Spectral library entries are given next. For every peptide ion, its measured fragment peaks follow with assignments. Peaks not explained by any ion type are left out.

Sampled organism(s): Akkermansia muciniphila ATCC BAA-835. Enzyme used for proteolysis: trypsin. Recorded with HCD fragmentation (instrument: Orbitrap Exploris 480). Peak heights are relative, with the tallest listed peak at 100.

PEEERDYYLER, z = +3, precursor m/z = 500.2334
1082.438;2 <b8>
919.381;2 <b7>
858.400;4 <y6>
840.383;2 <y6-H2O>
743.372;8 <y5>
701.317;100 <y10^2>
692.311;15 <y10-H2O^2>
636.796;44 <y9^2>
627.791;7 <y9-H2O^2>
580.309;7 <y4>
572.275;20 <y8^2>
563.268;2 <y8-H2O^2>
507.753;6 <y7^2>
494.227;4 <precursor-H2O^3>
460.190;2 <b7^2>
417.246;7 <y3>
378.662;4 <b6^2>
304.161;3 <y2>
287.135;2 <y2-NH3>
227.102;6 <b2>
199.108;13 <a2>
175.119;18 <y1>
158.092;2 <y1-NH3>
136.076;9 <Y immonium>
112.087;2 <R-NH3 immonium>
102.055;3 <E immonium>
Confidence in the match: confident

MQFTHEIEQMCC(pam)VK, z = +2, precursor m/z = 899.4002
1538.682;33 <y12>
1391.612;38 <y11>
1378.563;28 <b11>
1290.564;75 <y10>
1275.557;21 <b10>
1153.505;87 <y9>
1144.505;46 <b9>
1016.451;41 <b8>
911.379;61 <y7>
890.392;36 <precursor-H2O^2>
887.410;42 <b7>
825.363;21 <y13-NH3^2>
782.334;31 <y6>
774.324;61 <b6>
769.844;55 <y12^2>
696.310;35 <y11^2>
654.276;26 <y5>
645.786;60 <y10^2>
645.280;23 <b5>
617.286;23 <a5>
572.757;27 <b9^2>
523.237;38 <y4>
508.222;17 <b4>
420.228;35 <y3>
407.175;29 <b3>
260.107;100 <b2>
246.181;23 <y2>
147.113;46 <y1>
130.086;22 <y1-NH3>
129.102;80 <y1-H2O>
120.081;18 <F immonium>
110.071;28 <H immonium>
104.053;49 <M immonium>
Confidence in the match: probable

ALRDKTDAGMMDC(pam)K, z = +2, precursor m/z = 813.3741
1479.638;4 <b13>
1305.593;87 <b12>
1288.563;4 <b12-NH3>
1285.521;5 <y11>
1190.567;19 <b11>
1170.498;6 <y10>
1162.570;7 <a11>
1059.525;17 <b10>
1042.395;5 <y9>
1031.529;5 <a10>
941.352;6 <y8>
928.485;7 <b9>
871.463;11 <b8>
826.325;36 <y7>
804.371;47 <precursor-H2O^2>
800.426;51 <b7>
778.360;5 <y13^2 M+1>
777.858;5 <y13^2>
755.289;11 <y6>
740.321;12 <b13^2>
721.312;3 <y12^2>
698.263;5 <y5>
685.405;4 <b6>
653.300;22 <b12^2>
595.786;3 <b11^2>
584.349;6 <b5>
567.226;16 <y4>
530.267;5 <b10^2>
456.256;12 <b4>
418.172;3 <y3-H2O>
341.230;6 <b3>
321.159;100 <y2>
304.131;5 <y2-NH3>
303.150;4 <y2-H2O>
147.113;10 <y1>
130.086;3 <y1-NH3>
129.102;9 <y1-H2O>
104.053;4 <M immonium>
Confidence in the match: probable

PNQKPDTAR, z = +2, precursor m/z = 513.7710
929.489;14 <y8>
815.438;24 <y7>
798.418;7 <y7-NH3>
687.378;30 <y6>
559.283;100 <y5>
505.249;13 <precursor-NH3^2>
468.249;11 <b4>
465.240;12 <y8^2>
456.729;6 <y8-NH3^2>
347.203;21 <y3>
340.161;16 <b3>
212.103;22 <b2>
175.118;21 <y1>
158.091;6 <y1-NH3>
Confidence in the match: confident